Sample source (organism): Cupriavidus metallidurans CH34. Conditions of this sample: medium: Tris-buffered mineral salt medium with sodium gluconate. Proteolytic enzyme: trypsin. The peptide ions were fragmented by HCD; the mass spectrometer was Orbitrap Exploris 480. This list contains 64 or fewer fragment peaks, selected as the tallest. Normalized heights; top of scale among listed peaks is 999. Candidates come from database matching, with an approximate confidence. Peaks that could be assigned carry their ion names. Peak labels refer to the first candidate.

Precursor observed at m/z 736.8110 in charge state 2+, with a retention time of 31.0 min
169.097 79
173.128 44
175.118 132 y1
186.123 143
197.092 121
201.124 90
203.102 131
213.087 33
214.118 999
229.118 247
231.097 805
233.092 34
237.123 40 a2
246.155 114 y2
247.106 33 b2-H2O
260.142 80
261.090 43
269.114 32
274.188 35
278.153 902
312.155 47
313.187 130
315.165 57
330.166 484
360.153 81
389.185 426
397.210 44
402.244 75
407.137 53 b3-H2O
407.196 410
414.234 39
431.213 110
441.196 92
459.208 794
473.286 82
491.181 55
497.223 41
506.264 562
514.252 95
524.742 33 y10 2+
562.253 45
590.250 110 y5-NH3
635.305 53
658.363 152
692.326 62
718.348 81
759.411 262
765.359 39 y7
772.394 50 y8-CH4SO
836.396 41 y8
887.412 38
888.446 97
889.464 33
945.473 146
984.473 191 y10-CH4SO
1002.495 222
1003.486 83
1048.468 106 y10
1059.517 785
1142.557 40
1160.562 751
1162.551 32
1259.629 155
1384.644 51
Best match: YTC[+57.0215]PDAGTM[+15.9949]VDAR (good, 90%)
Theoretical neutral mass: 1471.6072 Da | Error: +0.2 ppm | Intensity explained: 8% | Protein match: Leucine--tRNA ligase (leuS, Q1LJ30) | Protein positions: 521-533 | Species: Cupriavidus metallidurans | Observed mass: 1471.607 Da
Likely co-fragmented peptide: VNVTGGGETGQAGAVR [z=2] - b2 214.118, y2 274.188, b3 313.187, y4 402.244, b4 414.234, y5 473.286, y7 658.363, y8 759.411, y10 945.473, y11 1002.495, y12 1059.517, y13 1160.562, y14 1259.629